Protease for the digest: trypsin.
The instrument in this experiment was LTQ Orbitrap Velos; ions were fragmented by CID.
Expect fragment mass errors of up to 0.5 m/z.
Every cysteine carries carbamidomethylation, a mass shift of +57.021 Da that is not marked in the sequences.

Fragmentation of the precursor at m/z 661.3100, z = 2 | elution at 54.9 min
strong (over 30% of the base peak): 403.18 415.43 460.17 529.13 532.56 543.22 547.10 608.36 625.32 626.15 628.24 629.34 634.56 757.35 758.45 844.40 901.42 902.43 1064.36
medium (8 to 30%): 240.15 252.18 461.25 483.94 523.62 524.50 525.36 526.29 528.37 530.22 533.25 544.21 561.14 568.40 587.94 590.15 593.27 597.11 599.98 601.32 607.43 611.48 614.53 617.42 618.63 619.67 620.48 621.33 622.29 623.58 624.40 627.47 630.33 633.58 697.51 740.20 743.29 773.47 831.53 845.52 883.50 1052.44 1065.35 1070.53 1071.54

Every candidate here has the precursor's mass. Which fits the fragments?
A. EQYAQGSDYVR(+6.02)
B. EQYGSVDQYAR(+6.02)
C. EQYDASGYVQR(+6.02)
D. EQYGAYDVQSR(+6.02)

Candidate B.

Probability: 0.99
Matched peaks: y2 (252.18), y4 (543.22), y6 (757.35), y7 (844.40), y8 (901.42), y9 (1064.36), b9 (1070.53), b2-H2O (240.15), b3-H2O (403.18), b4-H2O (460.17), b9-H2O (1052.44), y4 M+1 (544.21), y6 M+1 (758.45), y7 M+1 (845.52), y8 M+1 (902.43), y9 M+1 (1065.35), b9 M+1 (1071.54)